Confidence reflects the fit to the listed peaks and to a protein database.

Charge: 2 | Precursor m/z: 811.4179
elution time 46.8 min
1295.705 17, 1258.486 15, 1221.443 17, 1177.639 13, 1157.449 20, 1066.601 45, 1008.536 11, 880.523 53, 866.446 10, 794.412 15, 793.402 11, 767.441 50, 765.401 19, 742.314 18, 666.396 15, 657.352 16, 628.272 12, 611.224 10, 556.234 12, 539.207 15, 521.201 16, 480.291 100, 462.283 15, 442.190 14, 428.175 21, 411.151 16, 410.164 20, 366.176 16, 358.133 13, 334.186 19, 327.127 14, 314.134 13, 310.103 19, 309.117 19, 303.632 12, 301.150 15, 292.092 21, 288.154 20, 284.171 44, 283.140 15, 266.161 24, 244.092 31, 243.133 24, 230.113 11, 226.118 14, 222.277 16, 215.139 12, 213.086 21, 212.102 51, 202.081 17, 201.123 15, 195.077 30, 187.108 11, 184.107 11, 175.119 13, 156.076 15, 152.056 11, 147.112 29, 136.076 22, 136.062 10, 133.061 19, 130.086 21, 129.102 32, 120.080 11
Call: NPDTQWITK(cm)PVHK, probability 75%
Measured neutral mass: 1620.821 Da
Ions assigned: y(4) 480.291; y(7) 880.523; b(2) 212.102; y(6) 767.441; y(8) 1066.601; y(2) 284.171; y(1)-H2O 129.102; b(2)-NH3 195.077; y(1) 147.112; y(2)-H2O 266.161; int PD 213.086; b(4) 428.175; y(1)-NH3 130.086; int TK(cm) 288.154; b(4)-H2O 410.164; b(3)-H2O 309.117; int PVH 334.186; b(3)-NH3 310.103; b(6) 742.314; y(10) 1295.705; b(4)-NH3 411.151; y(4)-H2O 462.283; y(5) 666.396; b(5)-NH3 539.207; int PDTQ 442.190; b(3) 327.127; int PDT 314.134; y(9)-NH3 1177.639; int IT 215.139; int PDTQW 628.272; b(5) 556.234; a(2) 184.107; int TQ 230.113

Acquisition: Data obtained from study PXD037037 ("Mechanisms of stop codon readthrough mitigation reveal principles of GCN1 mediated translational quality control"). The study's record names Caenorhabditis elegans and Homo sapiens. Proteolytic enzyme: trypsin. For these measurements the instrument was Q Exactive HF and fragmentation was done by HCD.